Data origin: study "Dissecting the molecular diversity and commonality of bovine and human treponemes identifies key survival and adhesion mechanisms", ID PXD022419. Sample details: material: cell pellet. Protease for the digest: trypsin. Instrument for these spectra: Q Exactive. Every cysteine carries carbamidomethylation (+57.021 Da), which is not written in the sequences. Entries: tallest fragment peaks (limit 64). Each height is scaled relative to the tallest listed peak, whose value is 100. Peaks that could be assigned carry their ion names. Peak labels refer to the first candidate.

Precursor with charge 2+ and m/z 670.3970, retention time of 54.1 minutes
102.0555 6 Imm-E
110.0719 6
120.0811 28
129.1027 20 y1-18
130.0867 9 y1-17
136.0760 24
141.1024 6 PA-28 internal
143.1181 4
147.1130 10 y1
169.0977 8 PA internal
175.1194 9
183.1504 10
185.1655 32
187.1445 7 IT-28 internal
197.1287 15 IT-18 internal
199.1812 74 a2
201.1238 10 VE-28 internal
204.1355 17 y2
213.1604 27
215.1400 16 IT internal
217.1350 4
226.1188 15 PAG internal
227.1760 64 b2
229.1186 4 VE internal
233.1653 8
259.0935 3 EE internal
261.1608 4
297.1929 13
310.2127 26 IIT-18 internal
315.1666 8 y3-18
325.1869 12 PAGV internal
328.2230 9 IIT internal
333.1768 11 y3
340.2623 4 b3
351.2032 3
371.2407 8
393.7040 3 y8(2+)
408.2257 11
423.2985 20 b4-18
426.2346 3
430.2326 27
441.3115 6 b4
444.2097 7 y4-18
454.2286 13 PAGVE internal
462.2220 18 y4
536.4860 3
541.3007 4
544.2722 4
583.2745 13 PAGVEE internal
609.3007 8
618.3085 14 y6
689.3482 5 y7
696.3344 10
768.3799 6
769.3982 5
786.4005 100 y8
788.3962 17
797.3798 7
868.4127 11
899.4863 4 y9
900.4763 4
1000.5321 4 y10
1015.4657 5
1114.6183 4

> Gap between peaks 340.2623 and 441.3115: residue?
It works out to 101.0492, which fits threonine (T) (residue mass 101.0477).

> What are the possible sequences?
1. IIITIPAGVEEGK (confident)
Probably mixed in: IVLFATSGGSGFGK (2+), giving 213.1604 (b2); 351.2032 (y3); 408.2257 (y4); 609.3007 (y7); 696.3344 (y8); 797.3798 (y9); 868.4127 (y10)